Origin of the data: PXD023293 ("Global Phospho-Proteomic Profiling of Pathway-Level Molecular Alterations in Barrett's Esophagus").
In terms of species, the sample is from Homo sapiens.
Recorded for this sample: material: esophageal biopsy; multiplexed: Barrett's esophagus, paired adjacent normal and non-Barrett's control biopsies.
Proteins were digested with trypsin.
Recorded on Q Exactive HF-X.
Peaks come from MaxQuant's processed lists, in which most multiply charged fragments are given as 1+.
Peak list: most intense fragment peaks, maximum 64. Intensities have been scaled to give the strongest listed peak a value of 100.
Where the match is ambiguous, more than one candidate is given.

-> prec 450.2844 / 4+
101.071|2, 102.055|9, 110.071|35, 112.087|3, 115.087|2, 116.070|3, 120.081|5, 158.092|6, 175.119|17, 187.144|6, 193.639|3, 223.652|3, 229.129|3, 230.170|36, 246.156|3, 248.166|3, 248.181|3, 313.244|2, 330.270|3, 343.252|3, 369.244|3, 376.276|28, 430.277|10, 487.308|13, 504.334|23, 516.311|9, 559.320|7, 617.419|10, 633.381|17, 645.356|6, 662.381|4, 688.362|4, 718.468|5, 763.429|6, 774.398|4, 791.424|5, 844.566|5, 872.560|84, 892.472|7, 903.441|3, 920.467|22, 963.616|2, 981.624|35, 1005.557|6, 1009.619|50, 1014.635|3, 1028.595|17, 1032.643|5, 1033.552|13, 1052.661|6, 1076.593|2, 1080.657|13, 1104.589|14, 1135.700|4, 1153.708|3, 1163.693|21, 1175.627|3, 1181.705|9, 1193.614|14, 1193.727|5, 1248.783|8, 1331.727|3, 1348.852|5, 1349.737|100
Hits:
- (tmt)-LGDK(tmt)HATLQK(tmt), almost certain
Monoisotopic mass: 1797.1081 Da; Mass error: +0.2 ppm; Explained intensity: 50%; Bonds covered: 7 of 9; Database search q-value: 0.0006; From protein: Transcription intermediary factor 1-beta (TRIM28, Q13263); Protein positions: 263-272; Species: Homo sapiens; Neutral mass: 1797.108 Da
Peak annotations:
101.071,imm. Q
110.071,imm. H
230.170,whole tag
343.252,b1
376.276,y1
487.308,a3
504.334,y2
617.419,y3
718.468,y4
844.566,a4
872.560,b4
981.624,a5
1009.619,b5
1052.661,a6
1080.657,b6
1153.708,a7
1163.693,b7-H2O
1181.705,b7